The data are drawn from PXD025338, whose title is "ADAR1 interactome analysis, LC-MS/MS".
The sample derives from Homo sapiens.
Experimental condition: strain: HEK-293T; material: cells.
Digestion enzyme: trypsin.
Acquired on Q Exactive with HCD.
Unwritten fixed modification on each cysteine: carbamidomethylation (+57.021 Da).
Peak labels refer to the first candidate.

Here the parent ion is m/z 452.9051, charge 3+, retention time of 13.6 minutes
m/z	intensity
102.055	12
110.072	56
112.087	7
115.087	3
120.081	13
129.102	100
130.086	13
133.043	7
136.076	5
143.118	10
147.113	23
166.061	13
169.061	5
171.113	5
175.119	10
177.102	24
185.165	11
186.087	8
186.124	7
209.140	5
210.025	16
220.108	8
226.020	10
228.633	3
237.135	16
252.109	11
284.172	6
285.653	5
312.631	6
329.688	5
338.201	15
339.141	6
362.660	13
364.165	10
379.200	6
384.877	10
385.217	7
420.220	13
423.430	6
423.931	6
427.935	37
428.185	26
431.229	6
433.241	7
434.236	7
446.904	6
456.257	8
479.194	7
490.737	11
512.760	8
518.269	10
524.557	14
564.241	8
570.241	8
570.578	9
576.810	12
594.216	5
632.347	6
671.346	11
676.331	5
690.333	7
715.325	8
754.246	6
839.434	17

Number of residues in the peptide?
13 residues in total.

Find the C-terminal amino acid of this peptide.
Lysine, K.

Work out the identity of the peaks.
147.113: y1
433.241: y4
285.653: y5++
671.346: y6
839.434: y8
420.220: y8++
512.760: y10++
576.810: y11++
384.877: y11+++
518.269: b5
129.102: y1-H2O
130.086: y1-NH3
177.102: a2
446.904: parent-H2O+++
110.072: immonium H
120.081: immonium F

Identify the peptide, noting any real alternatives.
GFKGQPATHGQTK
Reliability: very high